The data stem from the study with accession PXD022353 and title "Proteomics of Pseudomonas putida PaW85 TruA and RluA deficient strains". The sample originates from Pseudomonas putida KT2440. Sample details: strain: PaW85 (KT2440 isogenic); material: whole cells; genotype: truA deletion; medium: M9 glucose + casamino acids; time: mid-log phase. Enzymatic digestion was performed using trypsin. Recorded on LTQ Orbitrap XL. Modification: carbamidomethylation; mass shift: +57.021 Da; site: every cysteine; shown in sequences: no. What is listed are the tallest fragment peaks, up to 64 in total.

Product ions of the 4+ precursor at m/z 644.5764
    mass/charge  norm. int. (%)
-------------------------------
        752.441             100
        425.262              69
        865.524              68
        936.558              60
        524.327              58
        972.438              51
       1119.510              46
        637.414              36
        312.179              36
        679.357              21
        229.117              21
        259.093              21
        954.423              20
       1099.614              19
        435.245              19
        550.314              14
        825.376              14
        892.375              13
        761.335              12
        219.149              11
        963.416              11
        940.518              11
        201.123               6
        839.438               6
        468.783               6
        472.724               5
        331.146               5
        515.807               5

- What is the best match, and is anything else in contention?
  AGDTLHETFFVEEYALDLVIHR (99%)

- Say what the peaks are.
  201.12 -> internal VE-CO | 229.12 -> internal VE | 259.09 -> internal EE | 312.18 -> y2+ | 425.26 -> y3+ | 468.78 -> y8++ | 524.33 -> y4+ | 550.31 -> y9++ | 637.41 -> y5+ | 679.36 -> y11++ | 752.44 -> y6+ | 825.38 -> b8+ | 865.52 -> y7+ | 936.56 -> y8+ | 954.42 -> b9-H2O+ | 972.44 -> b9+ | 1099.61 -> y9+ | 1119.51 -> b10+